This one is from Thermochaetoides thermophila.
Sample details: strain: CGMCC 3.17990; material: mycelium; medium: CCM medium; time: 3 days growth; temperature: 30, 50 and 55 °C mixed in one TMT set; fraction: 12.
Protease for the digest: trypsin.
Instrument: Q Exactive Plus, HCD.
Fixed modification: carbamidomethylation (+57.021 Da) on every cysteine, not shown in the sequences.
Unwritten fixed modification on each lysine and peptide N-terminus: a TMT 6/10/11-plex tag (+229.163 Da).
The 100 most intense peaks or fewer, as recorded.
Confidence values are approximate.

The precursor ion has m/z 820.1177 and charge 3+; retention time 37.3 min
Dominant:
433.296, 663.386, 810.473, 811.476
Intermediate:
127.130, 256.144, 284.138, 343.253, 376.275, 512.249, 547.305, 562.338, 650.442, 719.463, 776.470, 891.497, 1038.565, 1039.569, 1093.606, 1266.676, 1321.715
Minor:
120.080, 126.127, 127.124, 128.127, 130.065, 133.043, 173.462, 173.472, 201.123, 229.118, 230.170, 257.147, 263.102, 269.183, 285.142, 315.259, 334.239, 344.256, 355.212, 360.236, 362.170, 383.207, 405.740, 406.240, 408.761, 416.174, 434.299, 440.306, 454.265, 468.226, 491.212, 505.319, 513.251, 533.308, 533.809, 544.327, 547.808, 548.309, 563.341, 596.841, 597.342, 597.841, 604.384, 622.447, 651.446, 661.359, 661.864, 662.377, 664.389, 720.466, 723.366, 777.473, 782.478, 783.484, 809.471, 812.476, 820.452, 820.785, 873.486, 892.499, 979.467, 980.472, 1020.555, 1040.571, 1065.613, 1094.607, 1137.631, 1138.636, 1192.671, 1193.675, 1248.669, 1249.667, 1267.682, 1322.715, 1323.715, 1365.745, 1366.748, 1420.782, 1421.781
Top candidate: LPPLCPWVEVFDLTEGK
Confidence: 99%
Next best: none close
Calculated monoisotopic mass: 2457.3384 Da; Precursor error: -2.9 ppm; Matched intensity: 83%; Backbone bonds with an ion: 14 of 16; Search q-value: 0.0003; Protein match: Uncharacterized protein (CTHT_0049450, G0SB98)
Peak assignments: 120.080 -> imm F | 126.127 -> reporter | 127.124 -> reporter | 127.130 -> reporter | 128.127 -> reporter | 133.043 -> imm C(cam) | 201.123 -> int. VE-CO | 229.118 -> int. VE | 230.170 -> intact tag | 256.144 -> int. PW-CO | 257.147 -> int. PW-CO isotope | 263.102 -> int. FD | 284.138 -> int. PW | 285.142 -> int. PW isotope | 315.259 -> a(1) | 343.253 -> b(1) | 344.256 -> b(1) isotope | 362.170 -> int. VFD | 376.275 -> y(1) | 383.207 -> int. PWV | 433.296 -> y(2) | 434.299 -> y(2) isotope | 440.306 -> b(2) | 468.226 -> int. PPLC | 491.212 -> int. EVFD | 512.249 -> int. PWVE | 513.251 -> int. PWVE isotope | 544.327 -> y(3)-H2O | 562.338 -> y(3) | 563.341 -> y(3) isotope | 622.447 -> a(4) | 650.442 -> b(4) | 651.446 -> b(4) isotope | 663.386 -> y(4) | 664.389 -> y(4) isotope | 776.470 -> y(5) | 777.473 -> y(5) isotope | 782.478 -> a(5) | 783.484 -> a(5) isotope | 810.473 -> b(5) | 811.476 -> b(5) isotope | 812.476 -> b(5) 2nd isotope | 873.486 -> y(6)-H2O | 891.497 -> y(6) | 892.499 -> y(6) isotope | 1020.555 -> y(7)-H2O | 1038.565 -> y(7) | 1039.569 -> y(7) isotope | 1040.571 -> y(7) 2nd isotope | 1065.613 -> a(7) | 1093.606 -> b(7) | 1094.607 -> b(7) isotope | 1137.631 -> y(8) | 1138.636 -> y(8) isotope | 1192.671 -> b(8) | 1193.675 -> b(8) isotope | 1248.669 -> y(9)-H2O | 1249.667 -> y(9)-H2O isotope | 1266.676 -> y(9) | 1267.682 -> y(9) isotope | 1321.715 -> b(9) | 1322.715 -> b(9) isotope | 1323.715 -> b(9) 2nd isotope | 1365.745 -> y(10) | 1366.748 -> y(10) isotope | 1420.782 -> b(10) | 1421.781 -> b(10) isotope